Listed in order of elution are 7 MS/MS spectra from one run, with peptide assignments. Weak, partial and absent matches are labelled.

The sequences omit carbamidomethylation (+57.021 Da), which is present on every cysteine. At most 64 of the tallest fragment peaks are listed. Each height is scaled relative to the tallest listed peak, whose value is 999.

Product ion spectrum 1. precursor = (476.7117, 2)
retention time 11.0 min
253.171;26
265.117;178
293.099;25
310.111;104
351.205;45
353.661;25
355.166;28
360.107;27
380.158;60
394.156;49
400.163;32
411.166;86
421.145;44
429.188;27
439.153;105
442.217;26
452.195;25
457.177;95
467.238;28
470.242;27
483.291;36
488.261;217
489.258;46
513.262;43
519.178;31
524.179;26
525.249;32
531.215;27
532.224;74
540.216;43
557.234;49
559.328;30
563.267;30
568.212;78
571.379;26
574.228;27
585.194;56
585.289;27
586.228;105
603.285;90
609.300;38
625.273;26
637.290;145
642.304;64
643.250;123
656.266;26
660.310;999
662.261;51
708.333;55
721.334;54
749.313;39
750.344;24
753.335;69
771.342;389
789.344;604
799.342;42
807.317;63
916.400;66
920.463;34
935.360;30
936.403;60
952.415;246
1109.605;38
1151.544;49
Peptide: YEGDHFGK (confident, 99%)
Calculated monoisotopic mass: 951.4086 Da | Mass error: +0.2 ppm | Backbone bonds with an ion: 5 of 7
Assigned peaks:
  265.117 a(2)
  351.205 y(3)
  400.163 internal-DHF
  439.153 internal-EGDH
  488.261 y(4)
  585.289 y(5)-H2O
  603.285 y(5)
  642.304 y(6)-H2O
  660.310 y(6)
  771.342 y(7)-H2O
  789.344 y(7)
  952.415 parent

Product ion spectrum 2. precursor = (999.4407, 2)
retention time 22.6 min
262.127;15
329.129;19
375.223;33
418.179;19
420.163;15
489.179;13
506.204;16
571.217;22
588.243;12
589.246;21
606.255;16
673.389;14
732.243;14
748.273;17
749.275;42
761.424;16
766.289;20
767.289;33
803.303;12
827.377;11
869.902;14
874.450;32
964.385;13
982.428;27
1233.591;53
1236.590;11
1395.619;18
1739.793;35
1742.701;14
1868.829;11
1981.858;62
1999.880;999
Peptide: MQSASTCPTCGGSGQILDK (probable, 90%)
Calculated monoisotopic mass: 1996.8652 Da | Mass error: +0.8 ppm | Backbone bonds with an ion: 8 of 18
Assigned peaks:
  329.129 b(3)-H2O
  375.223 y(3)
  418.179 b(4)
  588.243 b(6)-H2O
  606.255 b(6)
  673.389 y(6)
  748.273 b(7)-H2O
  766.289 b(7)
  869.902 y(17)++
  874.450 y(9)
  964.385 b(9)

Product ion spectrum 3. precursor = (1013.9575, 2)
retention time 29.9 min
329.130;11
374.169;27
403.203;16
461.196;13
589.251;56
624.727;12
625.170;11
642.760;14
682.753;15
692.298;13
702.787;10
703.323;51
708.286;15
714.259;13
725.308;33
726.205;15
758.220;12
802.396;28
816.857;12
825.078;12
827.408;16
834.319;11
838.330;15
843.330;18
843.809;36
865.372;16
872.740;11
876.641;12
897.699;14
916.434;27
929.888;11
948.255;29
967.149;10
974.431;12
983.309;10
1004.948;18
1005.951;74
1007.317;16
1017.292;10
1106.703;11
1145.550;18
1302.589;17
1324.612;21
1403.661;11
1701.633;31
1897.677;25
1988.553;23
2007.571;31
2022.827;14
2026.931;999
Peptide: TNSASYTGTEVNVNWNNR (probable, 90%)
Calculated monoisotopic mass: 2025.9140 Da | Mass error: -6.7 ppm | Backbone bonds with an ion: 8 of 17
Assigned peaks:
  374.169 b(4)
  403.203 y(3)
  461.196 b(5)
  703.323 y(5)
  708.286 b(7)-NH3
  725.308 b(7)
  802.396 y(6)
  865.372 b(9)-H2O
  916.434 y(7)
  1004.948 parent-H2O++
  1324.612 b(13)
  1403.661 y(12)

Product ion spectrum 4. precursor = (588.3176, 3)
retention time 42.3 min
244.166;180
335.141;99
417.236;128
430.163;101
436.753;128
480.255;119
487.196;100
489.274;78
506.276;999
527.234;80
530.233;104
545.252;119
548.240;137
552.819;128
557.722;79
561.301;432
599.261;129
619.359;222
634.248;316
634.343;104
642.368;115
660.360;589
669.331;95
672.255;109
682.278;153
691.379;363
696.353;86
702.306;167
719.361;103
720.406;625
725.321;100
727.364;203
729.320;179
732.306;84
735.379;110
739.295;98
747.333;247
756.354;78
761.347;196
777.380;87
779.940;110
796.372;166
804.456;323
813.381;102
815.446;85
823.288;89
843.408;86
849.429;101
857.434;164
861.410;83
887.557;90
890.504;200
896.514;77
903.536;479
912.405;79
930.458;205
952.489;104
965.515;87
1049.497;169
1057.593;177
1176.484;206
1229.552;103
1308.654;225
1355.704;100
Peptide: FGEEGNLIVIGFKDPK (probable, 90%)
Calculated monoisotopic mass: 1761.9301 Da | Mass error: +0.5 ppm | Backbone bonds with an ion: 6 of 15
Assigned peaks:
  244.166 y(2)
  634.248 b(6)
  642.368 y(12)-NH3++
  691.379 y(6)
  729.320 b(7)-H2O
  747.333 b(7)
  804.456 y(7)
  903.536 y(8)

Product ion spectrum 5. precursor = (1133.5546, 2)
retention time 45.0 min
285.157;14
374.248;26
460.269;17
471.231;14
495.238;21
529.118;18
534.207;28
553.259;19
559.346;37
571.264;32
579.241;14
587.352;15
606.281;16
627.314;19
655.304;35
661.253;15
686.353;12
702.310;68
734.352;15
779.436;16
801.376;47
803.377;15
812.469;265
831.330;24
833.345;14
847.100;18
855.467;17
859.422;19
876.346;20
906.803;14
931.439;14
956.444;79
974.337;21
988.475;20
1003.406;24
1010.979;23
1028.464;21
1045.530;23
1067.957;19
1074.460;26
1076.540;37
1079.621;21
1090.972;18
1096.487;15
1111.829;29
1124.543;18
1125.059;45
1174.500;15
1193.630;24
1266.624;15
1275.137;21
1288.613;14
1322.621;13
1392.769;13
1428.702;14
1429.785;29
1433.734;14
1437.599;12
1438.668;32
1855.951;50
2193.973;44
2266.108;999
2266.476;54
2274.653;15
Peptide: NMGETQNTGFEATLNVVAIEK (probable, 90%)
Calculated monoisotopic mass: 2265.0947 Da | Mass error: -0.0 ppm | Backbone bonds with an ion: 5 of 20
Assigned peaks:
  460.269 y(4)
  559.346 y(5)
  661.253 b(6)
  876.346 b(8)
  1076.540 y(20)++
  1124.543 parent-H2O++
  1125.059 parent-NH3++

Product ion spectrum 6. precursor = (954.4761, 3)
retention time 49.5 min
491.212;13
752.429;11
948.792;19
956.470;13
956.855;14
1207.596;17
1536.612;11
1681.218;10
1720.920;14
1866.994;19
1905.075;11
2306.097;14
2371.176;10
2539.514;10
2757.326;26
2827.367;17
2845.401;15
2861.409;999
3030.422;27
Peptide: TPYEIFDEFNPNSVNAASIGQVHLAK (possible, 60%)
Assigned peaks:
  491.212 b(4)
  752.429 y(7)
  948.792 parent-NH3+++
  1866.994 y(18)
  2371.176 y(22)
  2861.409 parent

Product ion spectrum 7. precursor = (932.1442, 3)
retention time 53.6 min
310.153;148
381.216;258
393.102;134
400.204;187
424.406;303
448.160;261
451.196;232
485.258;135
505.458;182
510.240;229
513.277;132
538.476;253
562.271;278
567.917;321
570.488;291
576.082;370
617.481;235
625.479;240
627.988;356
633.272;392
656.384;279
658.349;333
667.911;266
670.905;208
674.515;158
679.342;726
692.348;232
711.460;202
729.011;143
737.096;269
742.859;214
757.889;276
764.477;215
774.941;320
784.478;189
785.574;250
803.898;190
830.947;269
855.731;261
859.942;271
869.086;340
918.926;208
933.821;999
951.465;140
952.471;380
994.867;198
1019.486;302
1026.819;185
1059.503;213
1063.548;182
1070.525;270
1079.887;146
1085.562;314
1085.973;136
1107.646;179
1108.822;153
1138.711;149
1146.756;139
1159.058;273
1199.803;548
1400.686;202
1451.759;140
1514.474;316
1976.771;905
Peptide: VNNALDYQTNIPGIFAIGDVNTYPGK (possible, 60%)
Assigned peaks:
  310.153 b(3)-H2O
  679.342 y(6)
  1019.486 b(9)
  1063.548 y(10)
  1400.686 b(13)
  1451.759 y(14)

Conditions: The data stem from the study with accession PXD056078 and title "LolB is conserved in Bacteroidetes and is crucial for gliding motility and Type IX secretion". Sample: Flavobacterium johnsoniae. Cleaved with trypsin. The instrument was timsTOF Pro.